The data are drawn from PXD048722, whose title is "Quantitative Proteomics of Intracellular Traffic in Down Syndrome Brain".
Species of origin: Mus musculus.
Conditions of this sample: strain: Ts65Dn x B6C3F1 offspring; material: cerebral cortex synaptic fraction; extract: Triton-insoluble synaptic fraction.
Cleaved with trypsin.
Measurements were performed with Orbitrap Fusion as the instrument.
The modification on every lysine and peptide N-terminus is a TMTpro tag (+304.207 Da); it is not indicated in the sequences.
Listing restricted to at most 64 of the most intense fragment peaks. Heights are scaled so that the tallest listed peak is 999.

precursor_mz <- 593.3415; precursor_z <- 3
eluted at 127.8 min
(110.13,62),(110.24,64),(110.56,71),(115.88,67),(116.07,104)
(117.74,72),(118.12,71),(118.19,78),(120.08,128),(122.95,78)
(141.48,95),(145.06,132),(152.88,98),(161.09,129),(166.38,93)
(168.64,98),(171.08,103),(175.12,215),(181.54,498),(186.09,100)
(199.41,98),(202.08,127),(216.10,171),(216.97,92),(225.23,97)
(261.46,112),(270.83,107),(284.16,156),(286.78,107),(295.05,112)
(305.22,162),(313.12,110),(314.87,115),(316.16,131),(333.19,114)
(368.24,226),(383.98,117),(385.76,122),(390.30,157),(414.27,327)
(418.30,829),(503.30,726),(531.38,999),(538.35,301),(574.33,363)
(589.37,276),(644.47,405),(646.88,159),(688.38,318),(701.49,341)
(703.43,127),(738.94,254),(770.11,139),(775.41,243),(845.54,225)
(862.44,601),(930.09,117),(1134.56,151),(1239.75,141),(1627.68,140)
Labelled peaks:
mz,ion
175.12,y1 +R
333.19,y3 +TG
503.30,y5 +GL
574.33,y6 +A
688.38,y7 +N
775.41,y8 +S
862.44,y9 +S
1134.56,y13
418.30,b1 +I
531.38,b2 +L
644.47,b3 +L
701.49,b4 +G
845.54,b6 +SG
316.16,y3-NH3
390.30,a1
145.06,internal-GS
186.09,internal-NA
202.08,internal-SN
216.10,internal-SGA
305.22,tag ion
Match: ILLGSGASSNAGLTGR
Conf.: near certain, 99%
Next best: none found
Modifications: only the fixed ones
Calculated mass: 1777.0019 Da
Matched intensity: 54%
Species: Mus musculus
Measured neutral mass: 1777.003 Da
Residues whose order the peaks leave open: S5-G6, G12-L13, T14-G15